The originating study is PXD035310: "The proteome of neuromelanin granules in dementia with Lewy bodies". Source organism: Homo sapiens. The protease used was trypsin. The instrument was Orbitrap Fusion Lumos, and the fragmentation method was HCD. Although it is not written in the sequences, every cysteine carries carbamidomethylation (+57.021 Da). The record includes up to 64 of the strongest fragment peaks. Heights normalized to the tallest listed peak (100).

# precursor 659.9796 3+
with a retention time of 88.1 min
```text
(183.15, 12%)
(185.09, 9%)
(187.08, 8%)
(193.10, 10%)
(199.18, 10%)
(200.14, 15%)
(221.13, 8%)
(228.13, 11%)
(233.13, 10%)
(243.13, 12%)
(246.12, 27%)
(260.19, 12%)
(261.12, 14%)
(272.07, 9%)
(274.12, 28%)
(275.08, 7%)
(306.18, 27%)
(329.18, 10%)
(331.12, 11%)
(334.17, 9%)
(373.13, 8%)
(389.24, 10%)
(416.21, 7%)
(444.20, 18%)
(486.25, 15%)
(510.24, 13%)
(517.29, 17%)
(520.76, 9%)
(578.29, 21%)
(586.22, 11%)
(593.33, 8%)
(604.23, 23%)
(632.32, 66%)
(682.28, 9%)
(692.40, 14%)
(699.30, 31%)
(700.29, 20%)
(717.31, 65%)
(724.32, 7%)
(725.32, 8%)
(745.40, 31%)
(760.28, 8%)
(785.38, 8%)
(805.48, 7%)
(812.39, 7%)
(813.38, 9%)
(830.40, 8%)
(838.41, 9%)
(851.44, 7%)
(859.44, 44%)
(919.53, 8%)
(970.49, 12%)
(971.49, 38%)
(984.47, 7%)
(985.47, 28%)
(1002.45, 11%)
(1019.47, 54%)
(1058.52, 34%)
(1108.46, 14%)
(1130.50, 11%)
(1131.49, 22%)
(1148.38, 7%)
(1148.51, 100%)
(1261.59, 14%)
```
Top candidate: SWDTNLIECNLDQELK (0.99)
Modified residues: only the fixed ones; Theoretical neutral mass: 1976.9150 Da; Precursor mass error: +1.0 ppm; Bonds covered: 11 of 15; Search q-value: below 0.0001; Protein: Microtubule-associated protein 1B (MAP1B, P46821); Protein positions: 65-80; Taxon: Homo sapiens
Annotated peaks: 200.14 is int. NL-CO | 228.13 is int. NL | 243.13 is int. IE | 246.12 is a2+ | 260.19 is y2+ | 274.12 is b2+ | 275.08 is int. CN | 329.18 is int. TNL | 331.12 is int. DTN | 373.13 is int. DQE | 389.24 is y3+ | 444.20 is int. DTNL | 510.24 is y8++ | 517.29 is y4+ | 586.22 is b5-H2O+ | 604.23 is b5+ | 632.32 is y5+ | 699.30 is b6-H2O+ | 700.29 is b6-NH3+ | 717.31 is b6+ | 745.40 is y6+ | 812.39 is b7-H2O+ | 830.40 is b7+ | 859.44 is y7+ | 1002.45 is y8-NH3+ | 1019.47 is y8+ | 1130.50 is y9-H2O+ | 1131.49 is y9-NH3+ | 1148.51 is y9+ | 1261.59 is y10+